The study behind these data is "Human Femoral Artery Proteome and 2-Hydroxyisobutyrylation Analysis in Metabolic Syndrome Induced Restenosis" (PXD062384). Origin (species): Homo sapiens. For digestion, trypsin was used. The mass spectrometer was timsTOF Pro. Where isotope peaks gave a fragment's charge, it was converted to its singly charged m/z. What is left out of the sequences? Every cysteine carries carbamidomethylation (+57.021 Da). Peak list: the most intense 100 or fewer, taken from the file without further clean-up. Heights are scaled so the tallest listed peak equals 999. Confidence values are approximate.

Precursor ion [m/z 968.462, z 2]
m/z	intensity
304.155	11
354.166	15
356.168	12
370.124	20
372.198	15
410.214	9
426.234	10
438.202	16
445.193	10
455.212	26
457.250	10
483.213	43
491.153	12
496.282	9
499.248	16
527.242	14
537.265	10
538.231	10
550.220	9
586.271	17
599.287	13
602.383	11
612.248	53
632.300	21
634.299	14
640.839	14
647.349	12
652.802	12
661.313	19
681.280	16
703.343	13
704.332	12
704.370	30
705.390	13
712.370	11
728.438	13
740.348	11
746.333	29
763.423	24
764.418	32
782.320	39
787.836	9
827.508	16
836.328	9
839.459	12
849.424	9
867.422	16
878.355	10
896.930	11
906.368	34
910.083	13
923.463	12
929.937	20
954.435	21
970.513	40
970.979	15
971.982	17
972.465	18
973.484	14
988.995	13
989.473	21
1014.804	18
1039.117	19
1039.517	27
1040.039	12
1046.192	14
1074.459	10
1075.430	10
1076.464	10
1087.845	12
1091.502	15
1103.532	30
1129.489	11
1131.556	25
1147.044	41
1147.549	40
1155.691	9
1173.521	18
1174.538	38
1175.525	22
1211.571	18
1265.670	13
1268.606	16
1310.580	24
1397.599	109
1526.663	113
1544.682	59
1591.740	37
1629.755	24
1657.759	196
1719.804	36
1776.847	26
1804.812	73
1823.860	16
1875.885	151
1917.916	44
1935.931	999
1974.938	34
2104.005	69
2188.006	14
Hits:
1. RVDQCSCPAVHSFIFI | confident
Modified residues: only the fixed ones | Molecular formula: C85H130N24O24S2 | Calculated monoisotopic mass: 1934.9131 Da | Intensity explained: 49% | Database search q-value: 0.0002 | Protein: Somatomedin-B and thrombospondin type-1 domain-containing protein (SBSPON, Q8IVN8) | Protein positions: 249-264 | Order not shown by the fragments: R1-S6, P8-A9
Annotated peaks:
| m/z | ion |
|---|---|
| 763.423 | y6 |
| 746.333 | b6 |
| 906.368 | b7 +C |
| 1074.459 | b9 +PA |
| 1173.521 | b10 +V |
| 1310.580 | b11 +H |
| 1397.599 | b12 +S |
| 1544.682 | b13 +F |
| 1657.759 | b14 +I |
| 1804.812 | b15 +F |
| 1526.663 | b13-H2O |
| 1776.847 | a15 |
| 1935.931 | precursor |